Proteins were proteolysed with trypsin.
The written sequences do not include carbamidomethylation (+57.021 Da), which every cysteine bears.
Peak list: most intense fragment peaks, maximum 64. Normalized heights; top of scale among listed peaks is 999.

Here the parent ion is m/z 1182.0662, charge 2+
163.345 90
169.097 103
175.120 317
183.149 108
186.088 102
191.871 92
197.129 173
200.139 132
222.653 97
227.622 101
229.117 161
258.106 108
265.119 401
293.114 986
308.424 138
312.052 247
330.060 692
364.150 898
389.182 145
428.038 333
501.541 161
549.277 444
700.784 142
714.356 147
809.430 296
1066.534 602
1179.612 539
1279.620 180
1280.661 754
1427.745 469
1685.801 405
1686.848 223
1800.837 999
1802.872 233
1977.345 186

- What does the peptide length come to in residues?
  Residue count: 19.

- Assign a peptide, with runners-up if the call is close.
  1) YEAAKDEEFTLQEFLTICR (0.99)

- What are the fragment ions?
  - 175.12: y1
- 200.14: internal AK
- 258.11: internal QE
- 265.12: a2
- 293.11: b2
- 364.15: b3
- 549.28: y4
- 809.43: y6
- 1066.53: y8
- 1179.61: y9
- 1280.66: y10
- 1427.75: y11
- 1685.80: y13
- 1800.84: y14